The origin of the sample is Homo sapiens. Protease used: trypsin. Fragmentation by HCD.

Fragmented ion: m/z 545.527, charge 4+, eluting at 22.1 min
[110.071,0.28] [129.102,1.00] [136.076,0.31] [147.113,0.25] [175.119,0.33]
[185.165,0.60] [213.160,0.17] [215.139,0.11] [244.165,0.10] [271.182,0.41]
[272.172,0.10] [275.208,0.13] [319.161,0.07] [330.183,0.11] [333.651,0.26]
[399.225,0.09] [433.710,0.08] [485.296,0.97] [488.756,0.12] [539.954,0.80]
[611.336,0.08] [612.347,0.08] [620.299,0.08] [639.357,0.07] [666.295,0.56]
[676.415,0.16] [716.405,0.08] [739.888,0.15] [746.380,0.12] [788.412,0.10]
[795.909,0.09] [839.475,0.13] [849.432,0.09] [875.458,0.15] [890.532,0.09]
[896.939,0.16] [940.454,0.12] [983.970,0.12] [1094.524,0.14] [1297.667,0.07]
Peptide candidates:
#1 IVSSSDVGHDEYSTQSLVKK (prob. 90%)
Elemental formula: C93H151N25O35
Bonds covered: 9 of 19
Organism: Homo sapiens
Neutral mass: 2178.079 Da
Order not fixed by the main ion series: I1-V2, S5-D6, G8-H9, D10-Y12, S13-V18
Peak annotations: 110.071 imm. H, 129.102 y1-H2O, 136.076 imm. Y, 147.113 y1, 185.165 a2, 213.160 b2, 275.208 y2, 746.380 y13²⁺, 795.909 y14²⁺, 890.532 y8, 896.939 y16²⁺, 940.454 y17²⁺, 983.970 y18²⁺, 1297.667 y11